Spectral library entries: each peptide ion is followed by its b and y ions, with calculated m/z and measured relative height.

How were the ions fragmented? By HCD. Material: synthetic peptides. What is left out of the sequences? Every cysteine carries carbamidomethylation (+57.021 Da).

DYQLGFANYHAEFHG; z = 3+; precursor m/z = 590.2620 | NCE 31
213.098	38	y2+
279.098	46	b2+
349.156	10	y6++
360.167	19	y3+
407.156	52	b3+
430.688	6	y7++
487.709	23	y8++
489.209	9	y4+
520.240	6	b4+
523.228	47	y9++
560.246	31	y5+
596.762	22	y10++
625.273	100	y11++
681.815	50	y12++
697.305	39	y6+
860.369	16	y7+
974.411	15	y8+
1045.449	15	y9+
1249.538	8	y11+

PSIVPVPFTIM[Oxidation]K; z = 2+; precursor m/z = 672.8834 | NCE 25
147.113	1	y1+
185.092	10	b2+
294.148	2	y2+
298.176	40	b3+
376.704	1	y6++
397.245	41	b4+
407.232	1	y3+
474.765	3	y8++
494.297	2	b5+
508.280	2	y4+
524.299	2	y9++
593.366	5	b6+
752.401	20	y6+
837.487	1	b8+
851.470	2	y7+
938.535	1	b9+
948.522	100	y8+
1047.591	13	y9+
1051.619	1	b10+
1160.675	4	y10+
1247.707	3	y11+

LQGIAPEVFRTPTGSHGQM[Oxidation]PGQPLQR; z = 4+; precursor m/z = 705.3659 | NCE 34
175.119	26	y1+
242.150	89	b2+
257.161	2	y4++
299.171	48	b3+
303.178	7	y2+
398.227	9	y7++
412.255	4	b4+
416.262	3	y3+
471.745	3	y8++
513.314	38	y4+
564.285	3	y10++
632.814	11	y11++
675.339	3	b19+++
676.330	5	y12++
704.025	4	y19+++
779.390	69	y21+++
795.447	100	y7+
803.069	38	y22+++
803.891	6	y15++
839.429	10	b24+++
840.764	4	y23+++
859.771	49	y24+++
942.483	12	y8+
1070.541	7	y9+
1127.563	17	y10+
1168.582	23	y21++

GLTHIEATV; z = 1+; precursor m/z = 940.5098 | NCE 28
272.160	2	b3+
409.219	75	b4+
522.303	100	b5+
532.298	2	y5+
651.346	78	b6+
669.357	21	y6+
722.383	77	b7+
770.404	11	y7+
823.431	42	b8+

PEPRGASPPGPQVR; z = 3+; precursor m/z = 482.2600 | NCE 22
175.119	1	y1+
227.103	21	b2+
250.153	4	y4++
304.661	2	b6++
327.190	3	y6++
348.177	10	b7++
375.716	52	y7++
396.704	20	b8++
419.233	3	y8++
445.230	4	b9++
473.741	10	b10++
483.262	2	y10++
499.299	8	y4+
556.320	15	y5+
586.296	2	b12++
608.315	4	b6+
609.839	100	y12++
635.831	1	b13++
653.373	47	y6+
674.360	11	y13++
695.347	29	b7+
750.426	4	y7+
946.474	2	b10+

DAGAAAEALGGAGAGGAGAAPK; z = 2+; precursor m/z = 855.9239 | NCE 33
147.113	5	y1+
187.071	7	b2+
244.093	36	b3+
244.166	49	y2+
315.130	39	b4+
315.203	18	y3+
386.167	36	b5+
386.240	8	y4+
443.261	18	y5+
457.204	24	b6+
514.298	6	y6+
527.786	1	y14++
571.320	9	y7+
586.247	25	b7+
628.341	25	y8+
657.284	24	b8+
756.400	36	y10+
770.368	7	b9+
827.437	14	y11+
884.458	33	y12+
941.480	100	y13+
955.448	1	b12+
1012.469	1	b13+
1054.564	38	y14+
1125.601	30	y15+
1254.644	19	y16+
1325.681	14	y17+
1396.718	7	y18+

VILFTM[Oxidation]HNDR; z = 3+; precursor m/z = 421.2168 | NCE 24
175.119	3	y1+
213.160	15	b2+
271.128	1	y4++
290.146	1	y2+
326.244	1	b3+
344.645	1	y5++
395.169	13	y6++
404.189	3	y3+
468.703	25	y7++
473.312	1	b4+
525.245	100	y8++
541.248	5	y4+
581.787	15	y9++
688.283	2	y5+
789.331	7	y6+
936.399	2	y7+

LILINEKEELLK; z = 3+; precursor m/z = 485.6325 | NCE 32
147.113	28	y1+
227.175	63	b2+
260.197	13	y2+
340.259	3	b3+
373.281	7	y3+
380.234	1	y6++
444.755	2	y7++
501.777	50	y8++
541.808	1	b9++
558.319	50	y9++
598.350	2	b10++
614.861	100	y10++
631.366	14	y5+
671.403	21	y11++
759.461	16	y6+
888.504	13	y7+
1002.547	48	y8+
1082.609	5	b9+
1115.631	10	y9+
1195.693	1	b10+
1228.715	1	y10+